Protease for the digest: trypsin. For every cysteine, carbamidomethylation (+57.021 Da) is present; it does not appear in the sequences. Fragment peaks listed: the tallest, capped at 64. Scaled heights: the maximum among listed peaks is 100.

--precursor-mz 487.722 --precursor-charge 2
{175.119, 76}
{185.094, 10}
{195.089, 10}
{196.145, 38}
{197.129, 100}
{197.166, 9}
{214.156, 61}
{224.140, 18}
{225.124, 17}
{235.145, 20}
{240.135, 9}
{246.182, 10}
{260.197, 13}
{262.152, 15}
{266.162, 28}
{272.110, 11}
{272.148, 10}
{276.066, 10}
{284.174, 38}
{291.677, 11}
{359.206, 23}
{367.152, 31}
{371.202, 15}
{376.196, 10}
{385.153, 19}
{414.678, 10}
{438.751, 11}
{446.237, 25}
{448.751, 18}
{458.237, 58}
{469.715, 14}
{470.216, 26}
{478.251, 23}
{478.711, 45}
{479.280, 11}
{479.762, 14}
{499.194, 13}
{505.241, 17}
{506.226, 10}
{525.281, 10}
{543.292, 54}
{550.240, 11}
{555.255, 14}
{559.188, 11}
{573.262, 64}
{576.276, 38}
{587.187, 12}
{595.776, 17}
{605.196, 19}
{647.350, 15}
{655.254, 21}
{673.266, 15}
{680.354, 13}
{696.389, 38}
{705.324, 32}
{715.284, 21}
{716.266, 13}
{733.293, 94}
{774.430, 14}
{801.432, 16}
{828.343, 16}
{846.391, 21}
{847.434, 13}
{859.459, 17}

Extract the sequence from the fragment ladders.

Precursor m/z 487.722, charge 2+, neutral mass 973.429 Da.

y ladder, starting at 19.018 for water plus a proton, read from the C-terminus:
y2 284.174: +265.156 = a gap that could be H + K
y3 371.202: +87.028 = S
y4 458.237: +87.035 = S
y5 573.262: +115.025 = D
y6 733.293: +160.031 = C(+57.02)
y7 846.391: +113.098 = L/I
Delta mass, final y ion to intact peptide (MH+): 128.05 = Q

These singly charged ions give only part of the sequence: QLCDSS<265.156>. Each L may be isoleucine.

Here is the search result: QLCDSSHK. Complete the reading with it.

Gap 265.156 -> HK (265.154)
Its calculated mass is 973.429 Da, and the precursor gives 973.429.

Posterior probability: 0.99
Peak annotations: 733.29: y6, 573.26: y5, 214.16: a2, 458.24: y4, 478.71: precursor-H2O(2+), 284.17: y2, 367.15: y6(2+), 266.16: y2-H2O, 846.39: y7, 715.28: y6-H2O, 385.15: b3-NH3, 224.14: b2-H2O, 225.12: b2-NH3, 828.34: b7, 371.20: y3, 673.27: b6-H2O, 555.26: y5-H2O, 716.27: y6-NH3, 499.19: b4-H2O